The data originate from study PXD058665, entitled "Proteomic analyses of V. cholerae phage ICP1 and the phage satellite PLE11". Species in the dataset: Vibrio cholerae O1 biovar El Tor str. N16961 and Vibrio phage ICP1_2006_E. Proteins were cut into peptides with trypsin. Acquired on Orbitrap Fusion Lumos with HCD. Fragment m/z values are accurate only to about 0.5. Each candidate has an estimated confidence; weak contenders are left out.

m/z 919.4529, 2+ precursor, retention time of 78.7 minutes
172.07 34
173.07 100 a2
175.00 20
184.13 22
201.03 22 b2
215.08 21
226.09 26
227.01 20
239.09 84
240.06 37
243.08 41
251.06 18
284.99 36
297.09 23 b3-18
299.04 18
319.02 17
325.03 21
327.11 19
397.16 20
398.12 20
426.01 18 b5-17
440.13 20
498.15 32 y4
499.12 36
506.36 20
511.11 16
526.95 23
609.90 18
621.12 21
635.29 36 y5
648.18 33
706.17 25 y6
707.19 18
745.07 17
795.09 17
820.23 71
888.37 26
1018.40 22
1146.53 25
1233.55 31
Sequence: TVNGAYSPLNDAHFFGK (high)
Modifications: none
Theoretical neutral mass: 1836.8795 Da
Bond coverage: 4 of 16
Observed mass: 1836.891 Da